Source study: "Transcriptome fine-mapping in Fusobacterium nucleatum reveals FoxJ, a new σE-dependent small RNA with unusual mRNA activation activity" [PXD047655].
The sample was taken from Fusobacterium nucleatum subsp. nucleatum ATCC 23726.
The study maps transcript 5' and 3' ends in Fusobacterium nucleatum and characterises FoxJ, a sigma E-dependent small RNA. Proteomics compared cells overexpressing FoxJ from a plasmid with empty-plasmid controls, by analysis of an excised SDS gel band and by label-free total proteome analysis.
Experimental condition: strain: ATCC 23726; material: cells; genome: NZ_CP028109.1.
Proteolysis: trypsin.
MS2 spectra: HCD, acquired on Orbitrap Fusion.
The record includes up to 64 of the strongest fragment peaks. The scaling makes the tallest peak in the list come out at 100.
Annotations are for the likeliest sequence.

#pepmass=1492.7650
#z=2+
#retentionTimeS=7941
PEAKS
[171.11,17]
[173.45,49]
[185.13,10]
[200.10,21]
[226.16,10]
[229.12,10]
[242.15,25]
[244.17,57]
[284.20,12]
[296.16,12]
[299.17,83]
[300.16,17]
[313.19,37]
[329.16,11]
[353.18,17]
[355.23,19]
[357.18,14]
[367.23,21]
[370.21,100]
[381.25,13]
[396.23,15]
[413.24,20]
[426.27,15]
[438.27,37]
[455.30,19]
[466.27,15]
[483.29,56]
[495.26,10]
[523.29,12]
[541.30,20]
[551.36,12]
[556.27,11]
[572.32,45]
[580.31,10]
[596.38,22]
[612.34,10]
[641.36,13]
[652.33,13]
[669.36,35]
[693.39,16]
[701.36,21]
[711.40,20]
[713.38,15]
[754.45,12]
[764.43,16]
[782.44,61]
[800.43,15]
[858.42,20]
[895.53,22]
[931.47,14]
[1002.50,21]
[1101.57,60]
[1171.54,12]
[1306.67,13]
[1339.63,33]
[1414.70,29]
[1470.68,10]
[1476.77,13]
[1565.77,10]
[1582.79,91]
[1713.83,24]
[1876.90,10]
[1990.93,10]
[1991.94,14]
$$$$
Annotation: {"370.21": "b4", "1582.79": "y15", "299.17": "b3", "782.44": "b8", "1101.57": "y10", "244.17": "y2", "483.29": "b5", "572.32": "y5", "313.19": "internal IQA", "1414.70": "y13", "242.15": "internal IQ", "1713.83": "y16", "596.38": "b6", "895.53": "b9", "200.10": "internal QA", "701.36": "y6", "1002.50": "y9", "711.40": "b7", "413.24": "internal ALLD", "455.30": "a5", "171.11": "b2", "300.16": "internal LDA", "353.18": "b4-NH3", "693.39": "b7-H2O", "764.43": "b8-H2O", "466.27": "b5-NH3", "800.43": "y7", "426.27": "internal IQAL", "931.47": "y8", "1991.94": "y18 isotope", "284.20": "internal AIV", "754.45": "a8", "329.16": "internal GRD", "229.12": "internal LD", "1990.93": "y18", "226.16": "y2-H2O", "185.13": "internal AL", "1876.90": "y17", "1565.77": "y15-NH3"}
Possible peptides: {"GIQALLDAIVNYMPAPTDVAMVEGRDPK": "very high, 99%"}
Modifications: none
Formula: C131H214N34O41S2
Precursor error: +0.2 ppm
Share of listed intensity explained: 71%
Cleavages seen: 20 of 27
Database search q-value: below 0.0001
Protein's organism: Fusobacterium nucleatum
Observed mass: 2983.515 Da
Stretches of unproven order: G1-I2, P14-A15, P16-D18, G24-D26, P27-K28